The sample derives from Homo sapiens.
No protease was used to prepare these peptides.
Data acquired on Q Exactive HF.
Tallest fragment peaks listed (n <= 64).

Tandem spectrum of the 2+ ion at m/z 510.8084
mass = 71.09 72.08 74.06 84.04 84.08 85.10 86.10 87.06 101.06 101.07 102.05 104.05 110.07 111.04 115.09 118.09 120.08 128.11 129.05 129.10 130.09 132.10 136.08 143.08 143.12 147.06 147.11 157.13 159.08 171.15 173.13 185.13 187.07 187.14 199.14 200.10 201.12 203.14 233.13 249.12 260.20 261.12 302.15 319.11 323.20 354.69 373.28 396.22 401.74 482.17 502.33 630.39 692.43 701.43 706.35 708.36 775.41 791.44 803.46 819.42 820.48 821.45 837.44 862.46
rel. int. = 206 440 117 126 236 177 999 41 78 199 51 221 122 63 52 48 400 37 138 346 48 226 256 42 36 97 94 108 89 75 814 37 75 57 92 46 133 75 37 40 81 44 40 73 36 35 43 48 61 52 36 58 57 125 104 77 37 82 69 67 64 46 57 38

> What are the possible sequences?
TVQATFILK
Assignment confidence: near certain, 99%

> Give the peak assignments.
147.11 y1+ | 260.20 y2+ | 373.28 y3+ | 692.43 y6+ | 820.48 y7+ | 201.12 b2+ | 129.10 y1-H2O+ | 130.09 y1-NH3+ | 803.46 y7-NH3+ | 401.74 y7-H2O++ | 74.06 a1+ | 173.13 a2+ | 200.10 int QA | 249.12 int TF | 72.08 immonium V | 84.04 immonium Q-NH3 | 84.08 immonium K-NH3 | 86.10 immonium L/I | 101.07 immonium Q | 120.08 immonium F

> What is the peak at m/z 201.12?
Peak m/z 201.12 -> b2+: the first 2 residues (TV), charge 1+.

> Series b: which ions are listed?
b2.

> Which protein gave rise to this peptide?
Tectonin beta-propeller repeat-containing protein 2 (TECPR2, O15040), residues 250 to 258.

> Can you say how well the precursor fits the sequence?
m/z calculated: 510.8080. Resulting error: +0.7 ppm.